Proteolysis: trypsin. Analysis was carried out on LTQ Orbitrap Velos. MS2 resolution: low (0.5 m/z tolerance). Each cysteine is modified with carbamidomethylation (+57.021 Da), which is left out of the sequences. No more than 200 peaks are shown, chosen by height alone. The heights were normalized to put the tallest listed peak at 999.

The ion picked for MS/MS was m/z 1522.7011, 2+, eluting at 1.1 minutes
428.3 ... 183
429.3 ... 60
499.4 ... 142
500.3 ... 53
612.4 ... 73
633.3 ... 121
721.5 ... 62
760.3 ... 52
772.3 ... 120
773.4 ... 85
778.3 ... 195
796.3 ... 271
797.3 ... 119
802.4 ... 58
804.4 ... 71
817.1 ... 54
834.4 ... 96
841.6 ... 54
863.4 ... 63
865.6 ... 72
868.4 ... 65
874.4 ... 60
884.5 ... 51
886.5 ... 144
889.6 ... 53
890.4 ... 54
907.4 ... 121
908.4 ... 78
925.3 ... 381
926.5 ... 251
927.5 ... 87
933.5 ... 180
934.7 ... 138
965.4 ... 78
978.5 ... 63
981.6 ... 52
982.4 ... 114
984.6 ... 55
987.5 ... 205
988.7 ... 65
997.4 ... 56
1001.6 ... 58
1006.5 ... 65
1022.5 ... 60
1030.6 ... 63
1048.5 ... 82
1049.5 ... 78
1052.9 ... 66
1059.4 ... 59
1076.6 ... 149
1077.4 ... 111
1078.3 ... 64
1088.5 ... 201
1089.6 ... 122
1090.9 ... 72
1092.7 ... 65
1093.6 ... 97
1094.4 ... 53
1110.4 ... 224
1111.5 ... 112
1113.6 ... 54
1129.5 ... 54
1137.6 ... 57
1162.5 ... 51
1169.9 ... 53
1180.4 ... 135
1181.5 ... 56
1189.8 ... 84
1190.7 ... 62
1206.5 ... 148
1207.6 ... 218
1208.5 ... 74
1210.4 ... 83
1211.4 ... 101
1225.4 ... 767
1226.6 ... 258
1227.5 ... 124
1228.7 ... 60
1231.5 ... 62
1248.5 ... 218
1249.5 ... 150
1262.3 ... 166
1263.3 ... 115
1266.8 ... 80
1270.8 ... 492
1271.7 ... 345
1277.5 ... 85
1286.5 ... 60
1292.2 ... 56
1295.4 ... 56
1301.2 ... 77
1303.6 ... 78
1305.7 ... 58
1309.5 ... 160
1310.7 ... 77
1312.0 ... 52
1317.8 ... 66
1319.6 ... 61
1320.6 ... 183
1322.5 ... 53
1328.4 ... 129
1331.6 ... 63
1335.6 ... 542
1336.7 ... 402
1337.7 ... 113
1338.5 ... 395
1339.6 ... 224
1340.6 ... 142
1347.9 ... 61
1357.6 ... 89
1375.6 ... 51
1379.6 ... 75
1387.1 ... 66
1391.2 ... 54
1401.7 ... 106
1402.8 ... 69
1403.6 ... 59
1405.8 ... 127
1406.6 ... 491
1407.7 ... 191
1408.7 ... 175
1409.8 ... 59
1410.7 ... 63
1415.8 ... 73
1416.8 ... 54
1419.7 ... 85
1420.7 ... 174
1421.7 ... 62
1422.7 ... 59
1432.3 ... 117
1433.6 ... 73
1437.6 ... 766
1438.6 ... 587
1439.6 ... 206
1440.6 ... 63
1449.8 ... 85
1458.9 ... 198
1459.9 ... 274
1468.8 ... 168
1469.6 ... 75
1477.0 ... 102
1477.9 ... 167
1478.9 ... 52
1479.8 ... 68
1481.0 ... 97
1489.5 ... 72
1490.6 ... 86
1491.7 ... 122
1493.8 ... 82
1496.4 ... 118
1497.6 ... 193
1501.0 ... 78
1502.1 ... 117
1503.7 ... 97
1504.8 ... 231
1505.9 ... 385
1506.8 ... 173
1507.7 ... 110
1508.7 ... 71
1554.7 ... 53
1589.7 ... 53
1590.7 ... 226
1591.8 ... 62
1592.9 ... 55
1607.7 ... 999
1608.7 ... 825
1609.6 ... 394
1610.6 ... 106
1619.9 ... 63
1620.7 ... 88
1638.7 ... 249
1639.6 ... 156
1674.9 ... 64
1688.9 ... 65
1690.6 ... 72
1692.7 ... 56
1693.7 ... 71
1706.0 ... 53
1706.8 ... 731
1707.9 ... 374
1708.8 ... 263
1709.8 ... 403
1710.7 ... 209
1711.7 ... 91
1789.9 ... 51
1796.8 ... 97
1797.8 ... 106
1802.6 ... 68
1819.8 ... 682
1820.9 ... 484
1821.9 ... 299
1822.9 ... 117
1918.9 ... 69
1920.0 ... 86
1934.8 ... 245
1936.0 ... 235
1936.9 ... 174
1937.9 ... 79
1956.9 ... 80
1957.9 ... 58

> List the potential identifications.
1) GANFDKYEGQDIVSNASCTTNCLAPLAK	99%

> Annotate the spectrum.
1607.7	y15
1608.7	y15 iso1
1225.4	b11
1437.6	b13
1706.8	y16
1819.8	y17
1438.6	b13 iso1
1335.6	y12
1270.8	y23²⁺
1406.6	y13
1820.9	y17 iso1
1709.8	b16
1336.7	y12 iso1
1338.5	b12
925.3	b8
1707.9	y16 iso1
796.3	b7
1226.6	b11 iso1
926.5	b8 iso1
1638.7	b15
1934.8	y18
1936.0	y18 iso1
1339.6	b12 iso1
1110.4	b10
1248.5	y11
1710.7	b16 iso1
987.5	y9
1088.5	y10
778.3	b7-H2O
1407.7	y13 iso1
428.3	y4
1320.6	b12-H2O
1420.7	b13-NH3
1639.6	b15 iso1
1249.5	y11 iso1
886.5	y8
499.4	y5
1089.6	y10 iso1
907.4	b8-H2O
633.3	b6
772.3	y7
797.3	b7 iso1
982.4	b9
1111.5	b10 iso1
1797.8	b17 iso1
1401.7	y25²⁺
1796.8	b17
1620.7	b15-H2O
1419.7	b13-H2O
1956.9	b18
965.4	b9-NH3
612.4	y6
804.4	y15²⁺
1693.7	b16-NH3 iso1
868.4	y8-H2O
988.7	y9 iso1
1231.5	y11-NH3
1421.7	b13-NH3 iso1
429.3	y4 iso1
1957.9	b18 iso1
1692.7	b16-NH3
1589.7	y15-H2O
500.3	y5 iso1

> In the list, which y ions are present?
y4, y5, y6, y7, y8, y9, y10, y11, y12, y13, y15, y16, y17, y18, y23 and y25.